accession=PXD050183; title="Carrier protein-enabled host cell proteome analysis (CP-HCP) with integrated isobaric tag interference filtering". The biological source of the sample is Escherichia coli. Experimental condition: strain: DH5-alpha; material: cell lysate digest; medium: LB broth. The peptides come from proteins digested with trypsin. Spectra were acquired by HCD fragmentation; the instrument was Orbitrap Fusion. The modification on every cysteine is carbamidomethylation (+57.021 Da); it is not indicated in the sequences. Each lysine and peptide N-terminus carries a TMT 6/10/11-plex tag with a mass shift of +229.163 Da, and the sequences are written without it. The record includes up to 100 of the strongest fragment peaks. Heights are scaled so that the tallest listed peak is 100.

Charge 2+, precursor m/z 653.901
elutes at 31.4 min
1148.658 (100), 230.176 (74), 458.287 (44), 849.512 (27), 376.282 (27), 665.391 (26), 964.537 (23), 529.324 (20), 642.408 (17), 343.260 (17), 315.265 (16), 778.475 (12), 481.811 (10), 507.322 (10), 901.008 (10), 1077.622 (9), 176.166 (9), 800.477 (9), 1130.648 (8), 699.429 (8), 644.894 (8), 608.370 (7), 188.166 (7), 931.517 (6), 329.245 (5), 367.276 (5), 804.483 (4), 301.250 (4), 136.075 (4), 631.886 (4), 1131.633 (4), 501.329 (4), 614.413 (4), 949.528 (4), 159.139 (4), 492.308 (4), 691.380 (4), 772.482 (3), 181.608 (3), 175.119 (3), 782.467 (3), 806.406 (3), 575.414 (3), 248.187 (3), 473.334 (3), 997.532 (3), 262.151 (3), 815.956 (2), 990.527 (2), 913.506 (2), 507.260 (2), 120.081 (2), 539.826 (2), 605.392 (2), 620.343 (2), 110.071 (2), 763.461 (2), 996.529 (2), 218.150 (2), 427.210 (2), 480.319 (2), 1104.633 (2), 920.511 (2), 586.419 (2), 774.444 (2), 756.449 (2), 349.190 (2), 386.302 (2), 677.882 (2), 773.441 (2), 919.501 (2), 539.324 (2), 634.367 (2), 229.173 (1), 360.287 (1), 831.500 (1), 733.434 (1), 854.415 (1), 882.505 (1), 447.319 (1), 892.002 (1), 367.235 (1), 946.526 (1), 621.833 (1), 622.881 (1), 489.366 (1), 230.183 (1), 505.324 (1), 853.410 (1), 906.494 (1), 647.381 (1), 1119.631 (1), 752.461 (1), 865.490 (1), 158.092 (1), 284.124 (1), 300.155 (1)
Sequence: IDALGTMK
Confidence: 99%
Other candidates: none
Modifications: only the fixed ones
Elemental formula: C52[13C]8H105N11[15N]2O16S
Calculated mass: 1305.7732 Da
Bonds covered: 7 of 7
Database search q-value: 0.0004
Order taken from the database: none
Peaks accounted for:
315.265 a1
343.260 b1
376.282 y1
458.287 b2
501.329 a3
507.322 y2
529.324 b3
608.370 y3
614.413 a4
642.408 b4
644.894 prec-H2O^2+
647.381 y4-H2O
665.391 y4
699.429 b5
772.482 a6
778.475 y5
782.467 b6-H2O
800.477 b6
831.500 y6-H2O
849.512 y6
913.506 b7-H2O
931.517 b7
946.526 y7-H2O
964.537 y7